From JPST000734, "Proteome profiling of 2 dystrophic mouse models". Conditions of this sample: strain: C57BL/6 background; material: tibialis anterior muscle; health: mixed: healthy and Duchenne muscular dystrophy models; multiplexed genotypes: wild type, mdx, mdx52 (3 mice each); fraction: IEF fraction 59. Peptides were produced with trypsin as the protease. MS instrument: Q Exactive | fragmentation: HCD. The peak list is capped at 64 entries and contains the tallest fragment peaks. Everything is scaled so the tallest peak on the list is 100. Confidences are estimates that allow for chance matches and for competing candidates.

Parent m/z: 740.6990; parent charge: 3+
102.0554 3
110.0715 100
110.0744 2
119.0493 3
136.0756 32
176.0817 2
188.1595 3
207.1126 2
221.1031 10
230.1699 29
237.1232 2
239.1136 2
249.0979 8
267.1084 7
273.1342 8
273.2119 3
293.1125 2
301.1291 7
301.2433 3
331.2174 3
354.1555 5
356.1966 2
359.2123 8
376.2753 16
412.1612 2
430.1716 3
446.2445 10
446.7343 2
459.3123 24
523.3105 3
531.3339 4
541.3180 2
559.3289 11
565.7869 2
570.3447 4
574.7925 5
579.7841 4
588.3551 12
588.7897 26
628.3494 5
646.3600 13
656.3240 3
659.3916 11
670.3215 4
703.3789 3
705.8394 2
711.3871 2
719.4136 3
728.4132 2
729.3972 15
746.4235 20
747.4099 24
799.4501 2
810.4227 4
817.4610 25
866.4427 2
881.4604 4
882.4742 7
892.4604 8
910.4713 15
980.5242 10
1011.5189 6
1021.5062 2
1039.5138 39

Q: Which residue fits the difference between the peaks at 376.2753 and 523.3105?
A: Spacing 147.0352 -> methionine (M) with oxidation, residue mass 147.0354.

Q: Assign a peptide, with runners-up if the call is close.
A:
1. (tmt)-ESLSTYEHYASAEM(ox)K(tmt), probability 0.99

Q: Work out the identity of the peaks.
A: y1 376.2753, y2 523.3105, y5 810.4227, y6 881.4604, b1 359.2123, b2 446.2445, b3 559.3289, b4 646.3600, b5 747.4099, b6 910.4713, b7 1039.5138, b8++ 588.7897, b9++ 670.3215, b10++ 705.8394, y2-CH4SO 459.3123, y3-CH4SO 588.3551, y4-CH4SO 659.3916, y5-CH4SO 746.4235, y6-CH4SO 817.4610, y7-CH4SO 980.5242, b3-H2O 541.3180, b4-H2O 628.3494, b5-H2O 729.3972, b6-H2O 892.4604, b7-H2O 1021.5062, b8-H2O++ 579.7841, a1 331.2174, a3 531.3339, a5 719.4136, a6 882.4742, a7 1011.5189, int(EH-CO) 239.1136, int(EH-H2O) 249.0979, int(EH) 267.1084, int(HY-CO) 273.1342, int(YE) 293.1125, int(HY) 301.1291, int(YEH-H2O) 412.1612, int(YEH) 430.1716, immonium E 102.0554, immonium H 110.0715, immonium Y 136.0756, intact tag 230.1699